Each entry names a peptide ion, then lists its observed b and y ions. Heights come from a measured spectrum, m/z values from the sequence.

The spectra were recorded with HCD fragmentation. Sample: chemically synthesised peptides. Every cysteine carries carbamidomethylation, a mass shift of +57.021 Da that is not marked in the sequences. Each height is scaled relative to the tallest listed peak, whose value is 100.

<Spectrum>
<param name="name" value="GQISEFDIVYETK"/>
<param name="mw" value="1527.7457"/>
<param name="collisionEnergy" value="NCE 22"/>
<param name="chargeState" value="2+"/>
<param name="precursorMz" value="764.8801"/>
<mz_values>147.113 186.087 248.160 299.171 377.203 386.203 515.246 540.266 639.335 662.314 672.340 736.369 752.419 777.341 867.446 890.425 989.494 1014.514 1143.557 1152.557 1230.589 1281.600 1343.673 1382.647</mz_values>
<intensity_values>3 91 13 42 13 13 10 32 18 6 26 2 9 4 21 7 11 46 26 4 100 3 38 1</intensity_values>
<ann>"y1+" "b2+" "y2+" "b3+" "y3+" "b4+" "b5+" "y4+" "y5+" "b6+" "y11++" "y12++" "y6+" "b7+" "y7+" "b8+" "b9+" "y8+" "y9+" "b10+" "y10+" "b11+" "y11+" "b12+"</ann>
</Spectrum>

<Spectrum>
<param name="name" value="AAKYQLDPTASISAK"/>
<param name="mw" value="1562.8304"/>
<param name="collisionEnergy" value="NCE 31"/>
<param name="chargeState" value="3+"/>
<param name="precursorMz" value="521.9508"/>
<mz_values>143.081 147.113 218.150 271.176 281.653 305.182 338.195 387.721 395.708 418.266 434.240 445.235 494.759 505.298 562.298 576.335 675.382 677.383 711.385 746.904 774.436 790.409 889.463 1002.547</mz_values>
<intensity_values>14 15 5 6 5 16 3 100 16 8 11 2 2 24 39 48 15 39 8 2 86 38 10 2</intensity_values>
<ann>"b2+" "y1+" "y2+" "b3+" "b5++" "y3+" "b6++" "y8++" "b7++" "y4+" "b4+" "y9++" "b9++" "y5+" "b5+" "y6+" "b6+" "y7+" "y13++" "y14++" "y8+" "b7+" "y9+" "y10+"</ann>
</Spectrum>

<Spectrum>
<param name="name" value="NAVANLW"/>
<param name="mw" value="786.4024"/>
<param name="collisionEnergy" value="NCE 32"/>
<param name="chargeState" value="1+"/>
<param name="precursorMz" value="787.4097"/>
<mz_values>186.087 205.097 285.156 318.181 356.193 470.236 583.320</mz_values>
<intensity_values>70 15 100 17 32 15 24</intensity_values>
<ann>"b2+" "y1+" "b3+" "y2+" "b4+" "b5+" "b6+"</ann>
</Spectrum>

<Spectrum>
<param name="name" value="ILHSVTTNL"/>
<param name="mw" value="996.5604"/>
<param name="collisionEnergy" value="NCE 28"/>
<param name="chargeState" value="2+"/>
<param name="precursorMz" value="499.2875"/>
<mz_values>132.102 227.175 246.145 326.195 347.193 364.234 376.719 433.740 448.240 451.266 550.335 651.382 752.430 771.400 866.473 884.484</mz_values>
<intensity_values>97 10 77 13 15 56 8 21 5 46 82 100 49 5 87 5</intensity_values>
<ann>"y1+" "b2+" "y2+" "b6++" "y3+" "b3+" "b7++" "b8++" "y4+" "b4+" "b5+" "b6+" "b7+" "y7+" "b8+" "y8+"</ann>
</Spectrum>

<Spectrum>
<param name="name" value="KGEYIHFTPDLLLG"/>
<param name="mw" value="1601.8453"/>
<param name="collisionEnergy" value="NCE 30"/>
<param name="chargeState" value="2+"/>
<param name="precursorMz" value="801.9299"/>
<mz_values>189.123 302.207 315.166 438.224 478.230 488.748 563.319 591.314 594.788 627.371 651.330 707.872 728.373 764.414 875.441 976.489 1012.546 1188.568 1301.652 1414.737</mz_values>
<intensity_values>15 2 1 1 2 10 2 7 67 4 100 55 8 11 9 19 2 6 11 8</intensity_values>
<ann>"y2+" "y3+" "b3+" "b7++" "b4+" "b8++" "y10++" "b5+" "b10++" "y6+" "b11++" "b12++" "b6+" "b13++" "b7+" "b8+" "y9+" "b10+" "b11+" "b12+"</ann>
</Spectrum>

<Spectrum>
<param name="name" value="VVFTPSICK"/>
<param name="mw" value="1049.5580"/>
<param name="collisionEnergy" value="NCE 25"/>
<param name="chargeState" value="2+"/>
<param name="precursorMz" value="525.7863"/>
<mz_values>147.113 199.144 302.660 307.143 346.213 420.228 426.718 447.260 507.260 604.312 705.360 852.428 951.497</mz_values>
<intensity_values>3 47 7 6 6 1 5 5 1 42 20 100 5</intensity_values>
<ann>"y1+" "b2+" "y5++" "y2+" "b3+" "y3+" "y7++" "b4+" "y4+" "y5+" "y6+" "y7+" "y8+"</ann>
</Spectrum>

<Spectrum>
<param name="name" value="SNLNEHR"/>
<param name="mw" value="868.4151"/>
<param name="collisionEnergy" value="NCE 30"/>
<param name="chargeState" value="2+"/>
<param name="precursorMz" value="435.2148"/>
<mz_values>175.119 202.082 278.135 312.178 315.166 334.677 391.699 441.220 555.263 558.252 668.347 782.390</mz_values>
<intensity_values>31 83 4 43 7 20 11 31 100 2 72 4</intensity_values>
<ann>"y1+" "b2+" "y4++" "y2+" "b3+" "y5++" "y6++" "y3+" "y4+" "b5+" "y5+" "y6+"</ann>
</Spectrum>

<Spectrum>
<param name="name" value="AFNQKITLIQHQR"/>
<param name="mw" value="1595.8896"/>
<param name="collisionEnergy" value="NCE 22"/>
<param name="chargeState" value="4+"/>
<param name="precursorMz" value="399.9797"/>
<mz_values>175.119 219.113 220.622 284.651 303.178 341.193 379.568 397.735 402.224 422.254 440.236 448.259 460.269 461.214 504.801 509.291 568.295 568.849 589.309 632.878 681.379 689.899 895.511</mz_values>
<intensity_values>3 11 3 2 4 6 2 7 1 2 14 23 100 1 13 86 15 13 2 3 7 2 1</intensity_values>
<ann>"y1+" "b2+" "y3++" "y4++" "y2+" "y5++" "y9+++" "y6++" "b7++" "y10+++" "y3+" "y7++" "y11+++" "b4+" "y8++" "y12+++" "y4+" "y9++" "b5+" "y10++" "y5+" "y11++" "y7+"</ann>
</Spectrum>

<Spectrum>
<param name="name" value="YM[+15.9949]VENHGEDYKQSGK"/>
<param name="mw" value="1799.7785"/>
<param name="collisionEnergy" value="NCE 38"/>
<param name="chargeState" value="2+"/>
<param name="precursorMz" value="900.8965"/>
<mz_values>147.113 204.134 291.166 311.106 410.174 419.225 547.320 574.770 631.792 710.383 745.847 825.410 1011.474 1148.533 1262.576</mz_values>
<intensity_values>23 28 100 72 23 37 24 18 7 31 6 7 46 26 6</intensity_values>
<ann>"y1+" "y2+" "y3+" "b2+" "b3+" "y4+" "y5+" "y10++" "y11++" "y6+" "y13++" "y7+" "y9+" "y10+" "y11+"</ann>
</Spectrum>